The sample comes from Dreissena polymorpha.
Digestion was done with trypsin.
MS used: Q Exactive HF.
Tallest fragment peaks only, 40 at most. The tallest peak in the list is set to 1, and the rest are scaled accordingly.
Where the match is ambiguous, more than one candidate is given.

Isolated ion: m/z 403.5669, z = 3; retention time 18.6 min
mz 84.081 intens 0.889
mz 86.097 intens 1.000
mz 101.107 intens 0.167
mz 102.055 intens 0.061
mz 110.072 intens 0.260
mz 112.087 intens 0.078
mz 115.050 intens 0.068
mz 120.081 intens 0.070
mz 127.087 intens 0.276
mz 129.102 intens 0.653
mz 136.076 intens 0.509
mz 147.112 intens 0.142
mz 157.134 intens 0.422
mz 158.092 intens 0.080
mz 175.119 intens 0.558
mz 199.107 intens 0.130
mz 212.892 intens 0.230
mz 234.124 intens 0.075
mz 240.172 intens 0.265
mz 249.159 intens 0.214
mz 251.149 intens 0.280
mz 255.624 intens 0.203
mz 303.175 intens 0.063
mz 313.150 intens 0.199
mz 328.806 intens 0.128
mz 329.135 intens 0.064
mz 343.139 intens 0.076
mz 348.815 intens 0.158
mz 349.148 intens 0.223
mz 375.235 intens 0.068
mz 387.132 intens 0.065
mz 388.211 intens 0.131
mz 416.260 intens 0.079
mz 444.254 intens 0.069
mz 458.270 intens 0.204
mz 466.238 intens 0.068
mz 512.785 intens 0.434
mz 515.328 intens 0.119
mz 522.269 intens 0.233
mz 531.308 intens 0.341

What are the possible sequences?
{"ALHRTDVLQR": "99%"}

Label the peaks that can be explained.
86.10 imm. L/I, 175.12 y1, 512.79 y8^2, 157.13 a2, 110.07 imm. H, 388.21 b7-H2O^2, 515.33 y4, 158.09 y1-NH3, 416.26 y3, 112.09 imm. R-NH3, 444.25 y7^2, 303.18 y2

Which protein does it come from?
Alanine--tRNA ligase (DPMN_169393, A0A9D4DV47), residues 600 to 609.

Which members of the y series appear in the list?
y1, y2, y3, y4, y7 and y8.

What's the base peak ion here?
For m/z 86.097, the assignment is imm. L/I: the immonium ion of leucine or isoleucine.

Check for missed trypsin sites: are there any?
1; cleavage was missed after R4.